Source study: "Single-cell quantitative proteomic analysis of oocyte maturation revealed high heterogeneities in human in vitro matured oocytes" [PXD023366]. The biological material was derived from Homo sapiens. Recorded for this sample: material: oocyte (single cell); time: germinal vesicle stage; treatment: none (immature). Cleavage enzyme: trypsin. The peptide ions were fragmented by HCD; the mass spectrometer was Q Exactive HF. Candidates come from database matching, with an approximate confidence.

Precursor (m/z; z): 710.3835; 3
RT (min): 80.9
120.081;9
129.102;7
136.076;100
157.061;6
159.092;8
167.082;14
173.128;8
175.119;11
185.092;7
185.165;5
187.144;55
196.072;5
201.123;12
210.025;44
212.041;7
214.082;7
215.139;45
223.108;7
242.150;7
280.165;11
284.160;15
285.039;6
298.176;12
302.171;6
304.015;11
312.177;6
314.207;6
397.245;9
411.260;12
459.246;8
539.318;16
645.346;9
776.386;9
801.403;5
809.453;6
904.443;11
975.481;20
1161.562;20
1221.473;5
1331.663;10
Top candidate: TLSLLAAQGLWAQMSVFHR
Probability correct: 99%
Modified residues: none
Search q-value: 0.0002
Protein: NACHT, LRR and PYD domains-containing protein 7 (NLRP7, Q8WX94)
Precursor neutral mass: 2128.129 Da
Peak identities: 175.119 = y1; 312.177 = y2; 459.246 = y3; 645.346 = y5; 776.386 = y6; 904.443 = y7; 975.481 = y8; 1161.562 = y9; 1331.663 = y11; 801.403 = y14 2+; 215.139 = b2; 302.171 = b3; 284.160 = b3-H2O; 397.245 = b4-H2O; 187.144 = a2; 173.128 = LS-CO internal; 201.123 = LS internal; 314.207 = LSL internal; 120.081 = Imm-F; 159.092 = Imm-W